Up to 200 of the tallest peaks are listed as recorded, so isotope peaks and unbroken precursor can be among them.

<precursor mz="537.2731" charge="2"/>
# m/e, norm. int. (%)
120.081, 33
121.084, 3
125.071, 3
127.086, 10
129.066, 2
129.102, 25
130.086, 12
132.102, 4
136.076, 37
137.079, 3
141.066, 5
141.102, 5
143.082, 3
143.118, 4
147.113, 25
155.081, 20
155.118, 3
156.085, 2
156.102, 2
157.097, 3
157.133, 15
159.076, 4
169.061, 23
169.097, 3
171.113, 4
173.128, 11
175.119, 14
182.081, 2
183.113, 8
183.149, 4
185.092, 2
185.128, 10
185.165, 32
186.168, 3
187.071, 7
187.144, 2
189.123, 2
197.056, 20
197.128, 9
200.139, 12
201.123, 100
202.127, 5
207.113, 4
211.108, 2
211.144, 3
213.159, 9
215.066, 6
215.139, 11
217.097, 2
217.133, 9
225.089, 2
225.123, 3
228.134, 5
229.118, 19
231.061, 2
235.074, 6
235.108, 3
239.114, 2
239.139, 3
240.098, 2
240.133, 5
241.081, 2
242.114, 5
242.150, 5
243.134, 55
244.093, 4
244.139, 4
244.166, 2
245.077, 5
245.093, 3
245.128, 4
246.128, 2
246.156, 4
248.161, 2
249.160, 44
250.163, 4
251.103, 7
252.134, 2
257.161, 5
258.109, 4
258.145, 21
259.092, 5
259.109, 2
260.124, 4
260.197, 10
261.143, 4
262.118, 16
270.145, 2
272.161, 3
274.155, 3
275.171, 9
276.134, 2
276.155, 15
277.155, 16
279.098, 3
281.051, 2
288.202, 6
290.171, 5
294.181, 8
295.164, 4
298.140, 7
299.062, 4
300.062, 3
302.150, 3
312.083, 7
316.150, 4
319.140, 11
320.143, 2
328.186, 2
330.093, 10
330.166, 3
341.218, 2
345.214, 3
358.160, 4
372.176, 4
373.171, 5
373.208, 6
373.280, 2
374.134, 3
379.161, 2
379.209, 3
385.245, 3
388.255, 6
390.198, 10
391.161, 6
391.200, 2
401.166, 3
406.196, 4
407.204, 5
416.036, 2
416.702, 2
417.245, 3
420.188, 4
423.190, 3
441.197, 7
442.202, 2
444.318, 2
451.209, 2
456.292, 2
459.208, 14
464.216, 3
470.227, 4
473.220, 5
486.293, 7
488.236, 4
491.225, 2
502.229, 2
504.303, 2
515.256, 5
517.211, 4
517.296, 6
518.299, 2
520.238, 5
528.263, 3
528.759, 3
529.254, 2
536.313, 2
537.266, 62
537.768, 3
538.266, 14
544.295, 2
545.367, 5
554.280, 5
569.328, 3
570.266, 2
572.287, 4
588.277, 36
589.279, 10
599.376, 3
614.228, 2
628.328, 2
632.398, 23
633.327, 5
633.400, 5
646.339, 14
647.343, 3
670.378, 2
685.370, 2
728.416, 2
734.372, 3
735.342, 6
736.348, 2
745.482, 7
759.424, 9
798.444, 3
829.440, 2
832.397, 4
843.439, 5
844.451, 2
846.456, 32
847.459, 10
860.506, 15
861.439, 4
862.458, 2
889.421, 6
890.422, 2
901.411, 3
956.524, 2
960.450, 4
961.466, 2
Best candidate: LAGPFPATHY (fairly confident, 90%)
Modifications: none | Formula: C52H72N12O13 | Theoretical neutral mass: 1072.5342 Da | Precursor error: -2.4 ppm | Bonds covered: 9 of 9 | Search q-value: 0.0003 | Protein: Serine/threonine-protein kinase N1 (PKN1, Q16512) | Location: 304-313 | Termini: one end was not made by the enzyme | Order taken from the database: none
Peak identities: 120.081 immonium F, 121.084 immonium F isotope, 136.076 immonium Y, 137.079 immonium Y isotope, 157.133 a(2), 182.081 y(1), 185.128 b(2), 242.150 b(3), 319.140 y(2), 320.143 y(2) isotope, 416.702 y(7) 2+, 420.188 y(3), 491.225 y(4), 528.263 parent-H2O 2+, 528.759 parent-NH3 2+, 570.266 y(5)-H2O, 588.277 y(5), 589.279 y(5) isotope, 735.342 y(6), 736.348 y(6) isotope, 832.397 y(7), 889.421 y(8), 890.422 y(8) isotope, 960.450 y(9)

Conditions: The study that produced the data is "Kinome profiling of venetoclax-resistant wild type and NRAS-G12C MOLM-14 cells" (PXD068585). Species sampled: Homo sapiens. Protease used: trypsin. Instrument: Q Exactive HF (fragmentation by HCD).